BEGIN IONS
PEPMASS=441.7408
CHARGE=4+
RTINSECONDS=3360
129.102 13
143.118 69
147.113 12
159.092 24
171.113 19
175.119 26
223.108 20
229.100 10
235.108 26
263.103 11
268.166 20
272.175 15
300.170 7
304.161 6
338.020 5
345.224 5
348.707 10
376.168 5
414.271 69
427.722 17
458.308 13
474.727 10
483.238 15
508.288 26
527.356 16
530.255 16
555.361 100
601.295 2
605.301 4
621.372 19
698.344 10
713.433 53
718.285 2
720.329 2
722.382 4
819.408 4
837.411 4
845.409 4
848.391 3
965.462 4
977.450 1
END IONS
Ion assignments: 555.361: y5 | 175.119: y1 | 268.166: internal PGL | 483.238: b8++ | 458.308: y4 | 474.727: b8-NH3++ | 965.462: b8 | 837.411: b7 | 605.301: b10++ | 722.382: b6
Rank 1: HKDLVEDQPFPGLLR - 0.90
Matched intensity: 29% | Bonds covered: 6 of 14 | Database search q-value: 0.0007 | Protein: Mitochondrial mRNA pseudouridine synthase Rpusd3 (Rpusd3, Q14AI6) | Species: Mus musculus | Observed mass: 1762.934 Da | Order not shown by the fragments: H1-E6, P9-F10, G12-L14

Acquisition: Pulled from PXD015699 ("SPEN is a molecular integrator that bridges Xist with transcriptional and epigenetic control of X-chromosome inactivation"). Sampled organism(s): Mus musculus. Conditions of this sample: material: nuclear extract; extract: GFP-trap immunoprecipitate. Digestion of the proteins employed trypsin. Which instrument and fragmentation? Q Exactive HF-X and HCD.